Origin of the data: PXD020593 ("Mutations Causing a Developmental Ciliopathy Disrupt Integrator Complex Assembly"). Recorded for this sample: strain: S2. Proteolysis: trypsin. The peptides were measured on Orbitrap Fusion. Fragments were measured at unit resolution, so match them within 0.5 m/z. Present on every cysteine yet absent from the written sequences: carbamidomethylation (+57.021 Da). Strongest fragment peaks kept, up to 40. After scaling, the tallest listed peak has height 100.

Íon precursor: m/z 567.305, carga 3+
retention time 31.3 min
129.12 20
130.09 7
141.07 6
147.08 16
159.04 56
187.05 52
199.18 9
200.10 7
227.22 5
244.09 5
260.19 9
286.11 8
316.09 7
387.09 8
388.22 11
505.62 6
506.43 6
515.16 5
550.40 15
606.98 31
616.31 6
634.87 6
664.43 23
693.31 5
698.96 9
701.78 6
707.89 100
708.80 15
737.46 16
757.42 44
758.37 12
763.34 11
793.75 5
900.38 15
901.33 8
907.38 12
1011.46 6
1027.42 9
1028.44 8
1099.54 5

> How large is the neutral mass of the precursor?
The calculation (m/z − 1.00728) × 3 returns 1698.893 Da.

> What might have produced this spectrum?
  DAVSDLAQHFLDKIK (prob. 99%)

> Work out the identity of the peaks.
129.12 → y1-H2O
147.08 → y1
159.04 → a2
187.05 → b2
260.19 → y2
286.11 → b3
388.22 → y3
550.40 → y9^2
606.98 → y10^2
616.31 → y5
664.43 → y11^2
698.96 → y12-H2O^2
707.89 → y12^2
757.42 → y13^2
763.34 → y6
900.38 → y7
901.33 → y7 13C
1011.46 → y8-NH3
1099.54 → y9

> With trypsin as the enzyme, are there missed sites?
The peptide has 1, after K13.

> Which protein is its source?
T-complex protein 1 subunit delta (CCT4, Q9VK69, Drosophila melanogaster), residues 301 to 315.

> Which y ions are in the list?
y1, y2, y3, y5, y6, y7, y9, y10, y11, y12 and y13.